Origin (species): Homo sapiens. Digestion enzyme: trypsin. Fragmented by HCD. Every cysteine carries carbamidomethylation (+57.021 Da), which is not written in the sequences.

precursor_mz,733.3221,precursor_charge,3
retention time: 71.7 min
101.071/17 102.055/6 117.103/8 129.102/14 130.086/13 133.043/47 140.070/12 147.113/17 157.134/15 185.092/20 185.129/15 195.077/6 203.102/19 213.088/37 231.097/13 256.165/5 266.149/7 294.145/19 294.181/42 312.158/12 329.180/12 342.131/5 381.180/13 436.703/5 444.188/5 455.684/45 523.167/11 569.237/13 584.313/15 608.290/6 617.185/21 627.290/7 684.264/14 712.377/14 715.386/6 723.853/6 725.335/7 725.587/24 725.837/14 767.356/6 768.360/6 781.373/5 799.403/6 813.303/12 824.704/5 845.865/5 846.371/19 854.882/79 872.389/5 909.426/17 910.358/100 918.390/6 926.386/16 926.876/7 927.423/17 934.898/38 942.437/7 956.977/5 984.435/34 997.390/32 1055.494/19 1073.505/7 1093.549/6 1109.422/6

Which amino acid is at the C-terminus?
Lysine, K.

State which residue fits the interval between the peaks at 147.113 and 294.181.
The gap is 147.068, which matches phenylalanine (F), residue mass 147.068.

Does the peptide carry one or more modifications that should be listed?
Modifications to report: none.

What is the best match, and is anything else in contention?
ETVCPRTTQQSPEDCDFK (99%)

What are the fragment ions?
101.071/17[imm. Q] 102.055/6[a1] 117.103/8[unknown] 129.102/14[y1-H2O] 130.086/13[y1-NH3] 133.043/47[imm. C(cam)] 140.070/12[unknown] 147.113/17[y1] 157.134/15[unknown] 185.092/20[int SP] 185.129/15[unknown] 195.077/6[unknown] 203.102/19[a2] 213.088/37[b2-H2O] 231.097/13[b2] 256.165/5[unknown] 266.149/7[unknown] 294.145/19[unknown] 294.181/42[y2] 312.158/12[b3-H2O] 329.180/12[unknown] 342.131/5[int PED] 381.180/13[unknown] 436.703/5[unknown] 444.188/5[unknown] 455.684/45[y7++] 523.167/11[unknown] 569.237/13[y4] 584.313/15[int PRTTQ] 608.290/6[unknown] 617.185/21[int PEDCD] 627.290/7[unknown] 684.264/14[y5] 712.377/14[int PRTTQQ] 715.386/6[unknown] 723.853/6[unknown] 725.335/7[b6-H2O] 725.587/24[unknown] 725.837/14[unknown] 767.356/6[unknown] 768.360/6[unknown] 781.373/5[unknown] 799.403/6[unknown] 813.303/12[y6] 824.704/5[unknown] 845.865/5[unknown] 846.371/19[y14-NH3++] 854.882/79[y14++] 872.389/5[unknown] 909.426/17[unknown] 910.358/100[y7] 918.390/6[unknown] 926.386/16[y15-NH3++] 926.876/7[unknown] 927.423/17[unknown] 934.898/38[y15++] 942.437/7[unknown] 956.977/5[unknown] 984.435/34[y16++] 997.390/32[y8] 1055.494/19[b9-H2O] 1073.505/7[b9] 1093.549/6[unknown] 1109.422/6[unknown]